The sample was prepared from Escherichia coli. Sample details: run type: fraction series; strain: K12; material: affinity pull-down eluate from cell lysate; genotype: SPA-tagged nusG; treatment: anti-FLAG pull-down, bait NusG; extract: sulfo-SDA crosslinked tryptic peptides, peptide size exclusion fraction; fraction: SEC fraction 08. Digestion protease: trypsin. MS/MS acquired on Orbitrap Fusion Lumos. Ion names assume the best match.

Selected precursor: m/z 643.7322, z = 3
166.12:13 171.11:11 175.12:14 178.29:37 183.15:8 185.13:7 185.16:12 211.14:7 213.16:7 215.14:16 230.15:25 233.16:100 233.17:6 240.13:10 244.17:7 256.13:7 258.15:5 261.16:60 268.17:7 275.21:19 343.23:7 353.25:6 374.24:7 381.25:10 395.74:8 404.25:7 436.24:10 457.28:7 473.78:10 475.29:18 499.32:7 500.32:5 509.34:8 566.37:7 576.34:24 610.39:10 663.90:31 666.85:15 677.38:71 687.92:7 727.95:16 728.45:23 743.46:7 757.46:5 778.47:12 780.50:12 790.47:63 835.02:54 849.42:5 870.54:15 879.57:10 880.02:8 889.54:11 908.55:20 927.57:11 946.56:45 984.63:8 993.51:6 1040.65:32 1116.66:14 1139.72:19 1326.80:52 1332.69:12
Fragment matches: 171.11 is internal LG | 183.15 is internal PL-CO | 185.16 is internal VL-CO | 211.14 is internal PL | 213.16 is internal VL | 215.14 is internal LT | 230.15 is internal TK | 233.16 is a2 | 240.13 is internal EK-H2O | 258.15 is internal EK | 261.16 is b2 | 268.17 is internal PLG | 275.21 is y2 | 343.23 is internal LTK | 374.24 is b3 | 381.25 is internal PLGI | 395.74 is y7 2+ | 404.25 is y3 | 457.28 is b4-H2O | 473.78 is y9 2+ | 475.29 is b4 | 576.34 is y5 | 663.90 is y13 2+ | 677.38 is y6 | 727.95 is b14 2+ | 728.45 is b14 2+ iso1 | 778.47 is y15 2+ | 790.47 is y7 | 835.02 is y16 2+ | 870.54 is b8 | 889.54 is y8 | 908.55 is y17 2+ | 946.56 is y9 | 1040.65 is b10 | 1116.66 is y11 | 1139.72 is b11 | 1326.80 is y13
Plausible peptides:
1. LFLTKPLGIGVLTTAEKK (confidence 0.99)
Modifications: none
Elemental formula: C91H157N21O24
Monoisotopic mass: 1928.1710 Da
Error: +1.9 ppm
Intensity explained: 77%
Backbone bonds with an ion: 15 of 17
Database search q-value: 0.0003
Organism: Escherichia coli
Measured neutral mass: 1928.175 Da
Stretches of unproven order: P6-L7